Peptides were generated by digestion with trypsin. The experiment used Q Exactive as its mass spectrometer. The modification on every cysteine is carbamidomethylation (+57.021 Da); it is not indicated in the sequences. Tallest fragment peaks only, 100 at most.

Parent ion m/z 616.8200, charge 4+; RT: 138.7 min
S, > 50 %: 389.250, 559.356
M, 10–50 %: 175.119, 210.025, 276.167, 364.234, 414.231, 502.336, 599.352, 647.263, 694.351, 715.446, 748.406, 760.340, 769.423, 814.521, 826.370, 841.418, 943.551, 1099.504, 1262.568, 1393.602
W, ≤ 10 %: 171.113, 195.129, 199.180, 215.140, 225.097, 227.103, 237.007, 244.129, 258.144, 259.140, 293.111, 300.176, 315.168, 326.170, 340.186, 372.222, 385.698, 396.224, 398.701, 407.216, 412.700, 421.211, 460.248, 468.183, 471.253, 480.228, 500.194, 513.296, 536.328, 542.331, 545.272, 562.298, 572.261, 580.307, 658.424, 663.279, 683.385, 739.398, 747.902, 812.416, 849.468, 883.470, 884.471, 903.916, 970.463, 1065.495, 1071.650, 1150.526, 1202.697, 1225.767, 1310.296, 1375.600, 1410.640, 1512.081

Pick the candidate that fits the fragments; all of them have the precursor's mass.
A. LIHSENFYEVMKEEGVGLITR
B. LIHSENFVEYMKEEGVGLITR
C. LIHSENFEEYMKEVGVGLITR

Answer: C

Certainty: confident, 99%
Annotated peaks: 171.11 [internal-GL], 175.12 [y1], 195.13 [y3^2], 199.18 [a2], 215.14 [internal-IT], 225.10 [internal-HS], 258.14 [internal-KE], 259.14 [y2-NH3], 276.17 [y2], 293.11 [internal-EY], 364.23 [b3], 372.22 [y3-NH3], 389.25 [y3], 412.70 [b7-NH3^2], 414.23 [internal-KEVG], 421.21 [b7^2], 468.18 [internal-HSEN], 502.34 [y4], 536.33 [y10^2], 542.33 [y5-NH3], 559.36 [y5], 562.30 [b5-H2O], 580.31 [b5], 658.42 [y6], 683.39 [y12^2], 694.35 [b6], 715.45 [y7], 739.40 [y13-NH3^2], 747.90 [y13^2], 748.41 [y13^2+i], 812.42 [y14^2], 814.52 [y8], 841.42 [b7], 903.92 [b15^2], 943.55 [y9], 970.46 [b8], 1071.65 [y10], 1099.50 [b9], 1202.70 [y11], 1262.57 [b10], 1375.60 [b11-H2O], 1393.60 [b11]